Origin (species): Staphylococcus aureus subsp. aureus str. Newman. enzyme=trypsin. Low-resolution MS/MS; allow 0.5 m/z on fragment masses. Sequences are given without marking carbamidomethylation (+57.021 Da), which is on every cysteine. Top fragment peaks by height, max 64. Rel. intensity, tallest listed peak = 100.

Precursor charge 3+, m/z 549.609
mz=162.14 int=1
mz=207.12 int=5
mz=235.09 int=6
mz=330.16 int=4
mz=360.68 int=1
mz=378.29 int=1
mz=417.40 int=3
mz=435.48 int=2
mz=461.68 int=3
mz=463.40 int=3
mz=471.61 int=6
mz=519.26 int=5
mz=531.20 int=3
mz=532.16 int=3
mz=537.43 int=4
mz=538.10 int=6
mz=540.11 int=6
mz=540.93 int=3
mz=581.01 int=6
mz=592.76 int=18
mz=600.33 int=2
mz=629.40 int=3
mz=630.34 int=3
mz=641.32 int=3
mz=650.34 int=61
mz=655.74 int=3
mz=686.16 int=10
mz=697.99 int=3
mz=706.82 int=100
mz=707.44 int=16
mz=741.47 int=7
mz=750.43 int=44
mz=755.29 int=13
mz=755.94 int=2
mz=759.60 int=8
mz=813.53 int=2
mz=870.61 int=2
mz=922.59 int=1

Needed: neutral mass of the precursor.
It is 1645.805 Da, since (m/z − 1.00728) × 3 gives that value.

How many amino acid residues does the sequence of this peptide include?
Its length is 14 residues.

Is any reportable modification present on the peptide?
Yes, namely a heavy SILAC label on K13 and a heavy SILAC label on R14.

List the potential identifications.
1) FSIDFDESQSIGK(+8)R(+10), 99%

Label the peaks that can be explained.
y12^2+ or y6 (706.82) | y11^2+ (650.34) | y13^2+ (750.43) | y10^2+ (592.76) | b2 (235.09) | b4 (463.40) | y12-H2O^2+ (697.99) | y8 (922.59)

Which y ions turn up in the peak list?
y8, y10, y11 and y13.